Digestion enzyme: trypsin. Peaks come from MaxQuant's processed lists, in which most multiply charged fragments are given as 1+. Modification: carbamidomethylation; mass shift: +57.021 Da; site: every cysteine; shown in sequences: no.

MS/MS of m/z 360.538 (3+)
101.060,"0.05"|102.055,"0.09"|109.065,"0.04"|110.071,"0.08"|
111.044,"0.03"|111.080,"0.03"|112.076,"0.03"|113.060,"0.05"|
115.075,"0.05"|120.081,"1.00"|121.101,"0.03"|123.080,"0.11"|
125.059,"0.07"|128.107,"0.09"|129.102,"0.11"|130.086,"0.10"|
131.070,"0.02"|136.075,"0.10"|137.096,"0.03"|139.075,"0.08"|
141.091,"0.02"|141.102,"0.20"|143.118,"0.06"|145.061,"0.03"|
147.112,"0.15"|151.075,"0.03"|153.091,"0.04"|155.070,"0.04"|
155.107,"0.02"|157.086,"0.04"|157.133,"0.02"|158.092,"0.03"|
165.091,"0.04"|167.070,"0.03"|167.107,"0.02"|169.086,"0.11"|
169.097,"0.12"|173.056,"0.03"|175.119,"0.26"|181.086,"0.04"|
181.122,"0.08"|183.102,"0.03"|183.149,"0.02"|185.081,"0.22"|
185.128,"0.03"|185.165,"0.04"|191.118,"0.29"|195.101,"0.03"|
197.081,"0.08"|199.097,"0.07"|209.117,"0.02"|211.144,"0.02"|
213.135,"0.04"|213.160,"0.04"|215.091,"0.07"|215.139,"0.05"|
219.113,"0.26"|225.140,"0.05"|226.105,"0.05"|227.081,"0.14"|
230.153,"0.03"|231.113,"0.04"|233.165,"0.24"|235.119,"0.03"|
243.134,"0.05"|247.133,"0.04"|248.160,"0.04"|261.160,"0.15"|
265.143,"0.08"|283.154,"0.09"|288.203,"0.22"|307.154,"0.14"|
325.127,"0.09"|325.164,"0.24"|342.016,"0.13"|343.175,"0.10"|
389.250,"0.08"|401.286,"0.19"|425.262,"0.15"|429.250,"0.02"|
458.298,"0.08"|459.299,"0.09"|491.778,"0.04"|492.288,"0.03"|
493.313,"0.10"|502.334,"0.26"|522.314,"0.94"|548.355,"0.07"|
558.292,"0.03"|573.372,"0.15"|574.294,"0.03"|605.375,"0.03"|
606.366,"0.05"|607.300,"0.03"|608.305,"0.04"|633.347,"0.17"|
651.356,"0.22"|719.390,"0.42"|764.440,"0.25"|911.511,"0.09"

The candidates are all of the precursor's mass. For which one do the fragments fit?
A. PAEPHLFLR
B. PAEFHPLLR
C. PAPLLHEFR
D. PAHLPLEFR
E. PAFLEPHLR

E

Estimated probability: 99%
What each peak is: 120.08 is imm(F), 522.31 is y4, 175.12 is y1, 764.44 is y6, 288.20 is y2, 651.36 is y5, 141.10 is a2, 633.35 is y5-H2O, 425.26 is y3, 169.10 is b2, 102.06 is imm(E), 911.51 is y7, 110.07 is imm(H), 213.14 is y3 2+, 491.78 is y8 2+, 158.09 is y1-NH3, 558.29 is b5, 429.25 is b4